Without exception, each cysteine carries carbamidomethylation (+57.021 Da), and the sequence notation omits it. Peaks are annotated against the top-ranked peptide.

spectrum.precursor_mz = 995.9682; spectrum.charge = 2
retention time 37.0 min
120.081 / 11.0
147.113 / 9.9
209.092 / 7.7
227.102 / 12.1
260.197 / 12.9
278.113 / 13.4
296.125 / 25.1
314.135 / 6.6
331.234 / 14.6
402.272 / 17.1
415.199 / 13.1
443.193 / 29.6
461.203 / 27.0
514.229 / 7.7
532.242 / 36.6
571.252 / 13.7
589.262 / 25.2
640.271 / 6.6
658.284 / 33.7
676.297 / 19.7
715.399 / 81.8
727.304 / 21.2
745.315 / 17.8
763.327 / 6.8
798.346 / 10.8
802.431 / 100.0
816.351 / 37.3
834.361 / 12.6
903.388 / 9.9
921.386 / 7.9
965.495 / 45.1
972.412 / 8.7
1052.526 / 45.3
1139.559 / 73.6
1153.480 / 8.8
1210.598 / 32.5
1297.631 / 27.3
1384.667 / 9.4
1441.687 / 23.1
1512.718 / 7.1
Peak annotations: 147.113 is y1; 260.197 is y2; 331.234 is y3; 402.272 is y4; 715.399 is y7; 802.431 is y8; 965.495 is y9; 1052.526 is y10; 1139.559 is y11; 1210.598 is y12; 1297.631 is y13; 1384.667 is y14; 1441.687 is y15; 1512.718 is y16; 227.102 is b2-H2O; 314.135 is b3-H2O; 461.203 is b4-H2O; 532.242 is b5-H2O; 589.262 is b6-H2O; 676.297 is b7-H2O; 763.327 is b8-H2O; 834.361 is b9-H2O; 120.081 is immonium F
First choice: [Acetyl]-TTSFAGSSASSYSPSEAALK, probability 99%
Calculated mass: 1989.9167 Da
Bond coverage: 14 of 19
Protein match: Mucin-20 (MUC20, Q8N307)
Neutral mass: 1989.922 Da

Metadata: Sample: Homo sapiens. Protein cleavage by trypsin. Fragmentation was done with HCD.